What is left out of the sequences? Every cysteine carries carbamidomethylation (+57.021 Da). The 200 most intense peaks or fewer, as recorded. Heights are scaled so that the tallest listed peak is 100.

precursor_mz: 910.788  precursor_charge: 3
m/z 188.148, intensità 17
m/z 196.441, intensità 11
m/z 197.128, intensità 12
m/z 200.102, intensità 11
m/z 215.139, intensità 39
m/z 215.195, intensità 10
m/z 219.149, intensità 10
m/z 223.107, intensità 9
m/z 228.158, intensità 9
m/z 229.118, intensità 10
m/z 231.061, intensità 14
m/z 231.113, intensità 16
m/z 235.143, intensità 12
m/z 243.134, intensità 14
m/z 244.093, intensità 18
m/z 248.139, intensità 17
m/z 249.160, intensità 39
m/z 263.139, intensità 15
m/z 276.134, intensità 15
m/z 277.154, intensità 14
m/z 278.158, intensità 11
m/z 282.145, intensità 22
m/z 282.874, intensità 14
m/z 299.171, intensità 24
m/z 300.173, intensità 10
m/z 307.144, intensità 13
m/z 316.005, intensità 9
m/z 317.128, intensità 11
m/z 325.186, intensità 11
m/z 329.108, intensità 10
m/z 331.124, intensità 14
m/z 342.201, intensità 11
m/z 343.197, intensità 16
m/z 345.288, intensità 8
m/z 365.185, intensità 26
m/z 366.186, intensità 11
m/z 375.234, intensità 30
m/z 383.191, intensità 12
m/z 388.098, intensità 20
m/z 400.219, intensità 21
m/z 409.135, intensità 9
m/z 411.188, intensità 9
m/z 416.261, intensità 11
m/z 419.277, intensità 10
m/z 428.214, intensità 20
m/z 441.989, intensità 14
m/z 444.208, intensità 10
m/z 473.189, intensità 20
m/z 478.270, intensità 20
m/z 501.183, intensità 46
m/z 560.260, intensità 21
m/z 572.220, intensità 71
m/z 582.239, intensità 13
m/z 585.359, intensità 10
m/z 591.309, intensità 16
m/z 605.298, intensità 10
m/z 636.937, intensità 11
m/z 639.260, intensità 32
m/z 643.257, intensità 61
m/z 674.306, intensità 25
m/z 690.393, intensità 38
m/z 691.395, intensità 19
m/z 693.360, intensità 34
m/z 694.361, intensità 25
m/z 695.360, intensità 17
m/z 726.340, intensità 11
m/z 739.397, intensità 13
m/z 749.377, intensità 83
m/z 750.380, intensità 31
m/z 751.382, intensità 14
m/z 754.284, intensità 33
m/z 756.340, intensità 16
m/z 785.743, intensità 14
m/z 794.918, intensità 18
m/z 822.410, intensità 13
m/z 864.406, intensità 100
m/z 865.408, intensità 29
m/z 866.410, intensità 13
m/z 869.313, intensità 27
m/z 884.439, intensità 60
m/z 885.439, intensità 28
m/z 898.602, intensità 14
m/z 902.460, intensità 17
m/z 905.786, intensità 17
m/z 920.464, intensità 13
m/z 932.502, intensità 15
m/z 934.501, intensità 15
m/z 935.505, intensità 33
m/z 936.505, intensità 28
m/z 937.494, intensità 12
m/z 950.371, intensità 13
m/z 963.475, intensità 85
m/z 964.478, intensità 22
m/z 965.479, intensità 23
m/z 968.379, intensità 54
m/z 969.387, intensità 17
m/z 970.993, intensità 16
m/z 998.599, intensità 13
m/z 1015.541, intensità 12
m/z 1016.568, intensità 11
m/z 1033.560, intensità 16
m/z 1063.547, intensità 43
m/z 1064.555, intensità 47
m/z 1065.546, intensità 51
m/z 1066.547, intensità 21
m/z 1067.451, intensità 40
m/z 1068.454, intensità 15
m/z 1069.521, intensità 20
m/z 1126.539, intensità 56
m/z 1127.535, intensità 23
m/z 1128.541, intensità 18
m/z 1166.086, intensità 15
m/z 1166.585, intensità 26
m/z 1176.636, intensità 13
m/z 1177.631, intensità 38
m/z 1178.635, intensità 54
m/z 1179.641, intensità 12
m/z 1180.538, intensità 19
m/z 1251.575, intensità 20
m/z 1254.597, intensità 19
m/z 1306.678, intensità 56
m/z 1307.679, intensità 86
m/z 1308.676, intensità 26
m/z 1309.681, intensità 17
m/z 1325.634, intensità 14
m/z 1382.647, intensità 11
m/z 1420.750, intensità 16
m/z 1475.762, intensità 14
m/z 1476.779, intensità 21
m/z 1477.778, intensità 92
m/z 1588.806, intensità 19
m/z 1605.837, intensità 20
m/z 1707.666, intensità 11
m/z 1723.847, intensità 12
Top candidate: TLSLNEVYLIDSGAQYVDGTTDVTR - near certain
Molecular formula: C118H188N30O44 | Bonds covered: 12 of 24 | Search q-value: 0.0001 | Source protein: Xaa-Pro aminopeptidase 1 (XPNPEP1, A0A671WIK1) | Taxon: Sparus aurata | Observed mass: 2729.342 Da
Ion assignments:
b2-H2O: 197.128
b2: 215.139
internal-DSGA: 331.124
internal-LID: 342.201
y3: 375.234
internal-SLNE: 444.208
y5: 591.309
y14-H2O(2+): 726.340
b7-H2O: 739.397
y7: 749.377
y7 iso1: 750.380
y7 iso2: 751.382
y8: 864.406
y8 iso1: 865.408
y8 iso2: 866.410
b8-H2O: 902.460
b8: 920.464
y9: 963.475
y9 iso1: 964.478
y9 iso2: 965.479
b9-H2O: 1015.541
b9: 1033.560
y10: 1126.539
y10 iso1: 1127.535
y10 iso2: 1128.541
y11: 1254.597
y12: 1325.634
y13: 1382.647
Probably co-isolated: TLQGLEIELQSQLSMK/2 at m/z 909.49, with b3 343.197, y3 365.185, b4 400.219, y4 478.270, y6 693.360, y8 934.501, y9 1063.547, y10 1176.636

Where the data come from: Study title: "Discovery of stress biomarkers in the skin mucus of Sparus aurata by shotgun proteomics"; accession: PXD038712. The sample is from Sparus aurata. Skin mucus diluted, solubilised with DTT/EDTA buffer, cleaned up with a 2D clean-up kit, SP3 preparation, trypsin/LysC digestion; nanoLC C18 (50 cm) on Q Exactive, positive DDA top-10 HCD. Experimental condition: material: skin mucus; treatment: hypoxia. For digestion, trypsin was used. Instrument of acquisition: Q Exactive.